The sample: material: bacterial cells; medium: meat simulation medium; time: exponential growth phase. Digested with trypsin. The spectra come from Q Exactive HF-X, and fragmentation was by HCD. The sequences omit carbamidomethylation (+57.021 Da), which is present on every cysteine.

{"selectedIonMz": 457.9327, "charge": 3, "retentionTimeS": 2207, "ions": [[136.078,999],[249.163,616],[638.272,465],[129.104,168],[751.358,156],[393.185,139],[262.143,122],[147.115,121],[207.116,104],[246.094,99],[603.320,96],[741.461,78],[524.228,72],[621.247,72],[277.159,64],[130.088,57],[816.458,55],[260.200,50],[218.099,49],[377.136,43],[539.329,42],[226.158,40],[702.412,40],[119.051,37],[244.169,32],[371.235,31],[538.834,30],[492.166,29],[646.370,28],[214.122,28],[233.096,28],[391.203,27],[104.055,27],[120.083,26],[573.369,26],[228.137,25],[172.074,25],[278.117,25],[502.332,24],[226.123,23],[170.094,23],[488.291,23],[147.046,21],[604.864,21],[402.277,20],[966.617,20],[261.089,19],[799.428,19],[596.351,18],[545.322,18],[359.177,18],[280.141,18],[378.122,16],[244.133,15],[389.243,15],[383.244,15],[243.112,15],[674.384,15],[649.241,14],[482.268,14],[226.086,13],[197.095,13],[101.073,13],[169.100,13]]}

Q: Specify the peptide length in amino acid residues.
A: It contains 12 residues.

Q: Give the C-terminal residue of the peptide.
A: K, that is, lysine.

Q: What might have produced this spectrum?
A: YNQPKPEIAALK
Confidence in the match: 99%
Other candidates: n/a

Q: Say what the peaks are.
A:
101.073: immonium Q
129.104: y1-H2O
130.088: y1-NH3
136.078: immonium Y
147.115: y1
260.200: y2
261.089: b2-NH3
278.117: b2
371.235: y7^2+
402.277: y4
482.268: internal-PEIAA
538.834: y10-H2O^2+
539.329: y10-NH3^2+
596.351: y11-NH3^2+
604.864: y11^2+
741.461: y7
966.617: y9
Probably mixed in: YINMMDK [z=2] - y2 262.143, b2 277.159, b3 391.203, y3 393.185, y4 524.228, y5 638.272, y6 751.358